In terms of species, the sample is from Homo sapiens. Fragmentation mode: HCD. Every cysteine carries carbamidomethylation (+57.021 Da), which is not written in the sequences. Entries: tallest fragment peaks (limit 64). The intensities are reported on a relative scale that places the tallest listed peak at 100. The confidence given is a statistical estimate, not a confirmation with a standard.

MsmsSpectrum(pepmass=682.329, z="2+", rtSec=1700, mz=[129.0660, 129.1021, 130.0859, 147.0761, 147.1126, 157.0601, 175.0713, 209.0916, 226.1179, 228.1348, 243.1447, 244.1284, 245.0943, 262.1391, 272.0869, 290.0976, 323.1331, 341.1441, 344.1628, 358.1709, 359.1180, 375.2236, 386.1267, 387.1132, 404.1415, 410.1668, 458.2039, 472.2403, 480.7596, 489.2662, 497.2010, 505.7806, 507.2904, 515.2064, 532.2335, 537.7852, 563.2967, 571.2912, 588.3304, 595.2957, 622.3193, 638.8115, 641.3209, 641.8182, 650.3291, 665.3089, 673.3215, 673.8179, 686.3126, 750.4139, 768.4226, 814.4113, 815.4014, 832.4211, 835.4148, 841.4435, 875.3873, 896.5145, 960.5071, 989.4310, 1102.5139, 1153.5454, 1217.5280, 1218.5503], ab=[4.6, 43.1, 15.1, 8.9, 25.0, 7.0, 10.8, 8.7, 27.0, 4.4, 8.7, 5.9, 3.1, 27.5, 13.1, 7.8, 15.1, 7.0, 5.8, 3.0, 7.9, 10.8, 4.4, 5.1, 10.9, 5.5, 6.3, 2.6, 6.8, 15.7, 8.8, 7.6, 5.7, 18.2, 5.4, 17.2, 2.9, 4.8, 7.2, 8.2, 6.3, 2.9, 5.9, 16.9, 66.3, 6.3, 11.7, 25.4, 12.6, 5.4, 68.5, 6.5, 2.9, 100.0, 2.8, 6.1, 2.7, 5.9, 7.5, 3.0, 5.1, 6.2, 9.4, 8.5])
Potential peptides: {"SSDNKPM[Oxidation]VNLDK": "99%"}
Chemical formula: C55H94N16O22S; Calculated monoisotopic mass: 1362.6449 Da; Bonds covered: 10 of 11; Protein: SAP domain-containing ribonucleoprotein (SARNP, P82979); Residues: 138-149; Observed mass: 1362.643 Da
Labelled peaks: y1 (147.1126); y2 (262.1391); y3 (375.2236); y4 (489.2662); y5 (588.3304); y7 (832.4211); y8 (960.5071); y8^2+ (480.7596); y9^2+ (537.7852); y10^2+ (595.2957); y11^2+ (638.8115); b2 (175.0713); b3 (290.0976); b4 (404.1415); b5 (532.2335); b8 (875.3873); b9 (989.4310); b10 (1102.5139); b11 (1217.5280); y1-H2O (129.1021); y1-NH3 (130.0859); y2-H2O (244.1284); y4-NH3 (472.2403); y7-CH4SO (768.4226); y7-H2O (814.4113); y7-NH3 (815.4014); y8-CH4SO (896.5145); y9-CH4SO^2+ (505.7806); y10-CH4SO^2+ (563.2967); b2-H2O (157.0601); b3-H2O (272.0869); b4-H2O (386.1267); b4-NH3 (387.1132); b5-NH3 (515.2064); b11-CH4SO (1153.5454); a2 (147.0761); p-CH4SO^2+ (650.3291); p-H2O^2+ (673.3215); p-NH3^2+ (673.8179); internal NL (228.1348); internal NK (243.1447); internal PM[Oxidation] (245.0943); internal PM[Oxidation]V (344.1628); internal DNK (358.1709); internal PM[Oxidation]VN (458.2039); internal PM[Oxidation]VNL (571.2912); internal PM[Oxidation]VNLD (686.3126)